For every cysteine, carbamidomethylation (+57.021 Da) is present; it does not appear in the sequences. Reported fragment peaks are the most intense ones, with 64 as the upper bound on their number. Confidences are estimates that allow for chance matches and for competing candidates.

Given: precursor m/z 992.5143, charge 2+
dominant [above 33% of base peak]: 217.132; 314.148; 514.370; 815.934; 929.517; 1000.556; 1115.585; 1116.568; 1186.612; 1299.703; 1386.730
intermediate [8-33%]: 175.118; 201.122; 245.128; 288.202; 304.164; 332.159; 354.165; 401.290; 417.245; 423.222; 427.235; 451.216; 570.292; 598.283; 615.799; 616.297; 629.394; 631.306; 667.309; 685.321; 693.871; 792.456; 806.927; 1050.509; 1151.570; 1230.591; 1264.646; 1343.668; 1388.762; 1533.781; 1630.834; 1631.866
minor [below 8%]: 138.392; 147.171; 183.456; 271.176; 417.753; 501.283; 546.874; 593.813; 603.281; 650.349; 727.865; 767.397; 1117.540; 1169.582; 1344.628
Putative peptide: (-17.03)-QELPFSLADAHYDLLIR, secure
Molecular formula: C92H138N22O27 | Precursor mass error: +1.9 ppm | Explained intensity: 80% | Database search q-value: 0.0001 | Source protein: Nephrocystin 3-like N-terminal domain-containing protein (ASPBRDRAFT_162737, A0A1L9U5M6) | Protein positions: 619-635 | Protein's organism: Aspergillus brasiliensis
Fragment assignments:
175.118 → y(1)
288.202 → y(2)
401.290 → y(3)
514.370 → y(4)
629.394 → y(5)
792.456 → y(6)
929.517 → y(7)
1000.556 → y(8)
1115.585 → y(9)
1186.612 → y(10)
593.813 → y(10) 2+
1299.703 → y(11)
650.349 → y(11) 2+
1386.730 → y(12)
693.871 → y(12) 2+
1533.781 → y(13)
767.397 → y(13) 2+
1630.834 → y(14)
815.934 → y(14) 2+
354.165 → b(3)
451.216 → b(4)
598.283 → b(5)
685.321 → b(6)
271.176 → y(2)-NH3
1169.582 → y(10)-NH3
806.927 → y(14)-H2O 2+
667.309 → b(6)-H2O
423.222 → a(4)
570.292 → a(5)
201.122 → int SL
217.132 → int PF-CO
245.128 → int PF
314.148 → int PFS-H2O
332.159 → int PFS
631.306 → int PFSLAD

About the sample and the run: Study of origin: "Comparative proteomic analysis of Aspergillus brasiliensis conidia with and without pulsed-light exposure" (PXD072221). This one is from Aspergillus brasiliensis CBS 101740. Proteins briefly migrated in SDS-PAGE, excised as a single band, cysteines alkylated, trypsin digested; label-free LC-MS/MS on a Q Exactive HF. Sample details: strain: CBS 101740; material: conidia; treatment: untreated control; dose: 0 J/cm2. The proteins underwent trypsin digestion. MS/MS acquired on Q Exactive HF.